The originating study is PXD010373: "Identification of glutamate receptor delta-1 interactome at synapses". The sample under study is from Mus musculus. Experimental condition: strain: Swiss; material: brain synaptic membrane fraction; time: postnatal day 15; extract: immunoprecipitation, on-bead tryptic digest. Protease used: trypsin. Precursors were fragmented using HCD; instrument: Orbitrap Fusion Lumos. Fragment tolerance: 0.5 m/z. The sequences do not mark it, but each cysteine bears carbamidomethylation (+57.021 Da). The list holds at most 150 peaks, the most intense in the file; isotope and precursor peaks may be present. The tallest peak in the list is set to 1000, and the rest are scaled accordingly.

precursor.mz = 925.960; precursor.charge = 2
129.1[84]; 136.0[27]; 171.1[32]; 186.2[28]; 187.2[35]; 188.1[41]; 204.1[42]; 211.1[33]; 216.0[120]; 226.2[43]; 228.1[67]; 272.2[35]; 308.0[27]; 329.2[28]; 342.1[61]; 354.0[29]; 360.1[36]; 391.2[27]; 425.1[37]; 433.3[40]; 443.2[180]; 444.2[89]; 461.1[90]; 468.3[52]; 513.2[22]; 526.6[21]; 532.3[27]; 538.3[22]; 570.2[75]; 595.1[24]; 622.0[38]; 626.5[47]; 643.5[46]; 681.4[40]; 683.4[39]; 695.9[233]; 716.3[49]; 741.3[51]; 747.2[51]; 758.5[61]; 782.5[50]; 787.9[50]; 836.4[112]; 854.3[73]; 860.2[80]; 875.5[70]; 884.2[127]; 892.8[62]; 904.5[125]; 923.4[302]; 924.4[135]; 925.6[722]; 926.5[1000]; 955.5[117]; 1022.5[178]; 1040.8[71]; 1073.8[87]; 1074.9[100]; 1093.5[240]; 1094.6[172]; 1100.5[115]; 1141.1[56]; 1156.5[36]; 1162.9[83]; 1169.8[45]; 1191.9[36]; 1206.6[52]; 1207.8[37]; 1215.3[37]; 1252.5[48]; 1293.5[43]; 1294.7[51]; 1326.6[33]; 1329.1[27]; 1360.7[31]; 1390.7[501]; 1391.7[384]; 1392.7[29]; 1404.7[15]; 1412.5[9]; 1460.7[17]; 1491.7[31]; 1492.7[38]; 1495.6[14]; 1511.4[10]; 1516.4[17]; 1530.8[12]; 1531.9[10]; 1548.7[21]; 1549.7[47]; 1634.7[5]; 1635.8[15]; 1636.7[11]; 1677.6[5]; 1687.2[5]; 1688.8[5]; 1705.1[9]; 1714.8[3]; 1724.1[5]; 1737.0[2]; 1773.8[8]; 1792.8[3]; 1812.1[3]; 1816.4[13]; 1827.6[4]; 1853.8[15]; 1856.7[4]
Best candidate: NTSGTPSIAVSGTSLSSER
Match confidence: very strong
Other candidates: none in contention
Mods: none
Chemical formula: C74H127N23O32
Explained intensity: 41%
Bonds covered: 11 of 18
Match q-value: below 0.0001
Neutral mass: 1849.905 Da
Peak assignments: 391.2: y_3+ | 836.4: y_8+ | 923.4: y_9+ | 1022.5: y_10+ | 1093.5: y_11+ | 1206.6: y_12+ | 1293.5: y_13+ | 1390.7: y_14+ | 695.9: y_14++ | 1491.7: y_15+ | 1548.7: y_16+ | 1635.8: y_17+ | 216.0: b_2+ | 360.1: b_4+ | 461.1: b_5+ | 758.5: b_8+ | 1460.7: b_16+ | 538.3: y_11-H2O++ | 342.1: b_4-H2O+ | 443.2: b_5-H2O+ | 741.3: b_8-NH3+ | 1156.5: b_13-NH3+ | 188.1: a_2+ | 433.3: a_5+ | 924.4: y_9+ 13C | 1094.6: y_11+ 13C | 1207.8: y_12+ 13C | 1391.7: y_14+ 13C | 1636.7: y_17+ 13C